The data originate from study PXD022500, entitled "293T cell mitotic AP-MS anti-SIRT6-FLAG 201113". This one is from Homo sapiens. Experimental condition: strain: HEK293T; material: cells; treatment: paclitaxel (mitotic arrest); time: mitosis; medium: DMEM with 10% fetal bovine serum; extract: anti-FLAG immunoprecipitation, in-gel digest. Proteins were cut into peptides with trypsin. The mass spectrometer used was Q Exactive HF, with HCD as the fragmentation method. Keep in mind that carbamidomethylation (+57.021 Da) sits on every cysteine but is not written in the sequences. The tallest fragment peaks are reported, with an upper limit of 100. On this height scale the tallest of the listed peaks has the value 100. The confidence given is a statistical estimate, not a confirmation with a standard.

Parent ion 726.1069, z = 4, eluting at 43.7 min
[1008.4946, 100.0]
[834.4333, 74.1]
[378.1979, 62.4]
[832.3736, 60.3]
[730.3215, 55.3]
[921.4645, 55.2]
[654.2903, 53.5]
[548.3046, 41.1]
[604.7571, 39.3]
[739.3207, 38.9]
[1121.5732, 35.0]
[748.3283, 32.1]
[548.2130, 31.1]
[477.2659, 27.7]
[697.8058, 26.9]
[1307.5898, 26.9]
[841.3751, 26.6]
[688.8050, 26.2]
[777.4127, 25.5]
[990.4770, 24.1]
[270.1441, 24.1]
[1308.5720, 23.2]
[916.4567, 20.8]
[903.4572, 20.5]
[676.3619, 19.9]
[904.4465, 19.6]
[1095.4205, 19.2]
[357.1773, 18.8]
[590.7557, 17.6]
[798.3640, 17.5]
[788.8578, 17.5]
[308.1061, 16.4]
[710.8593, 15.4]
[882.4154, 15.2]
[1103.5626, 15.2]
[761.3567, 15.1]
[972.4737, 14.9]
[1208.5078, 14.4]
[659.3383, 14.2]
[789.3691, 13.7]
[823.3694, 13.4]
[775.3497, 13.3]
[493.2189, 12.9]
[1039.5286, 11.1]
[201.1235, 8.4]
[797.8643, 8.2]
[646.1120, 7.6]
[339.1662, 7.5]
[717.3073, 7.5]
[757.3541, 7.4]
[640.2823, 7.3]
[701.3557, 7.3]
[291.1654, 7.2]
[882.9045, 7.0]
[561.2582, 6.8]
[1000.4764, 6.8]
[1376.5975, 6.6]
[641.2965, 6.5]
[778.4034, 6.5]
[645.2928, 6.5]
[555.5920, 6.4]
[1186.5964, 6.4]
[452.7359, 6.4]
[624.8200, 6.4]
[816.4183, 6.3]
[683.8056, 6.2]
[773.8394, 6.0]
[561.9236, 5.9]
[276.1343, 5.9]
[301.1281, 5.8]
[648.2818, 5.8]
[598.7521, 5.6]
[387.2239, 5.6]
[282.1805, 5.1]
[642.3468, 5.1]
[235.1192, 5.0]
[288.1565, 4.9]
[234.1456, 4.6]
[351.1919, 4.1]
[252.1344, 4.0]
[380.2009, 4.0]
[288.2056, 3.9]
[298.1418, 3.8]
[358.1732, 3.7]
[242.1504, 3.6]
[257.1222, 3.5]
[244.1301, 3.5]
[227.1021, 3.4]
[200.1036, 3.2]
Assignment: FCKYEHDDIVSTVSVLSSGTQAVSGSK
Reliability: 99%
Next best: none found
Modifications: only the fixed ones; Monoisotopic mass: 2900.3862 Da; Precursor mass error: +4.2 ppm; Share of listed intensity explained: 68%; Backbone bonds with an ion: 19 of 26; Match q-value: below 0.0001; Protein match: Methylosome protein WDR77 (WDR77, Q9BQA1); Residues: 119-145; Species: Homo sapiens; Observed mass: 2900.398 Da
Fragment matches:
200.1036,int QA
201.1235,int TV
234.1456,y2
244.1301,int VSG
270.1441,int VST-H2O
288.1565,int VST
291.1654,y3
308.1061,b2
358.1732,int GTQA
378.1979,y4
380.2009,y8-H2O 2+
387.2239,int VSTV
477.2659,y5
548.2130,b8 2+
548.3046,y6
561.2582,b14 3+
604.7571,b9 2+
654.2903,b10 2+
659.3383,y7-NH3
676.3619,y7
688.8050,b11-H2O 2+
697.8058,b11 2+
739.3207,b12-H2O 2+
748.3283,b12 2+
777.4127,y8
788.8578,b13-H2O 2+
797.8643,b13 2+
816.4183,y9-H2O
832.3736,b14-H2O 2+
834.4333,y9
841.3751,b14 2+
903.4572,y10-H2O
904.4465,y10-NH3
921.4645,y10
990.4770,y11-H2O
1008.4946,y11
1095.4205,b8
1103.5626,y12-H2O
1121.5732,y12
1208.5078,b9
1376.5975,b11-H2O